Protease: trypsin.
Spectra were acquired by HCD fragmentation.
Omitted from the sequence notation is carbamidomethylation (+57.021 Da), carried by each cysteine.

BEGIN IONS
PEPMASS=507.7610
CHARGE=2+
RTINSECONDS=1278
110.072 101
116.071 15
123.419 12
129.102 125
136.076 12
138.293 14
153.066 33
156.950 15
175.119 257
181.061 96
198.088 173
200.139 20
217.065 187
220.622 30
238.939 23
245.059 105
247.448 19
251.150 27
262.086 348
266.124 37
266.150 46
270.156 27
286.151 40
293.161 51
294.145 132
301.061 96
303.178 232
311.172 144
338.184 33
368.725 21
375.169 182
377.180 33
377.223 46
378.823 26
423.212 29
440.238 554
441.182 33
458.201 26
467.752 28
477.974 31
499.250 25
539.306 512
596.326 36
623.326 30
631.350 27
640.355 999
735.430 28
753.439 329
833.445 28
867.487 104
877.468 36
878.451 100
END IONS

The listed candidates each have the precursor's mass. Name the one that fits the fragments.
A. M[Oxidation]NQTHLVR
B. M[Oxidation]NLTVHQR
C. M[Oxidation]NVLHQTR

B.

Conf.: firm
Annotation: Imm-H 110.07 | y1 175.12 | b2-64 198.09 | b2-17 245.06 | b2 262.09 | internal HQ 266.12 | y4^2 270.16 | y2-17 286.15 | y2 303.18 | b3-64 311.17 | internal TVH 338.18 | b3 375.17 | y6^2 377.22 | y3-17 423.21 | y3 440.24 | parent-17^2 499.25 | y4 539.31 | y5-17 623.33 | y5 640.36 | y6-18 735.43 | y6 753.44 | y7 867.49